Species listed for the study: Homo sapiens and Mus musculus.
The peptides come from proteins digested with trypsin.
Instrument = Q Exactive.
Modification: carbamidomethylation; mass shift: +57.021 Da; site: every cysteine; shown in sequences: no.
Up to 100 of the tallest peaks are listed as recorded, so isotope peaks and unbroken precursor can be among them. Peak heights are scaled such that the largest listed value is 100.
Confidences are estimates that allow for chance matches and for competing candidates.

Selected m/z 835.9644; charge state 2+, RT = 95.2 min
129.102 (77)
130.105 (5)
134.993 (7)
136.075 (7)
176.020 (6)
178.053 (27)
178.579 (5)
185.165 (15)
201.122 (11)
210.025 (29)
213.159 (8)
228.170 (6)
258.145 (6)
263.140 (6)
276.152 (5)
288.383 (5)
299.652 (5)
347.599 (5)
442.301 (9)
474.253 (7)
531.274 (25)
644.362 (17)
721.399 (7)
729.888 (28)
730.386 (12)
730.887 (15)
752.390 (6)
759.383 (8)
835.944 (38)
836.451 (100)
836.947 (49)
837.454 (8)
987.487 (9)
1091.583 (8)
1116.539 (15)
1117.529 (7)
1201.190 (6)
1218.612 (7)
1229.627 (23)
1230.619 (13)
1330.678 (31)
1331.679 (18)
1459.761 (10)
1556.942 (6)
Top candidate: IVKTLEDIDLGPTEK
Reliability: 99%
Mods: none | Precursor error: +0.3 ppm | Intensity explained: 47% | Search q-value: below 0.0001 | Neutral mass: 1669.914 Da | Order not shown by the fragments: I1-V2, D7-I8, P12-T13, E14-K15
Matched peaks: y(1)-H2O = 129.10; y(1)-H2O isotope = 130.11; a(2) = 185.17; b(2) = 213.16; internal-VK = 228.17; y(2)-H2O = 258.15; y(2) = 276.15; b(4) = 442.30; y(4) = 474.25; y(5) = 531.27; y(6) = 644.36; y(13)++ = 729.89; y(13)++ isotope = 730.39; y(13)++ 2nd isotope = 730.89; y(7) = 759.38; y(9) = 987.49; y(10) = 1116.54; y(11) = 1229.63; y(12) = 1330.68; y(12) isotope = 1331.68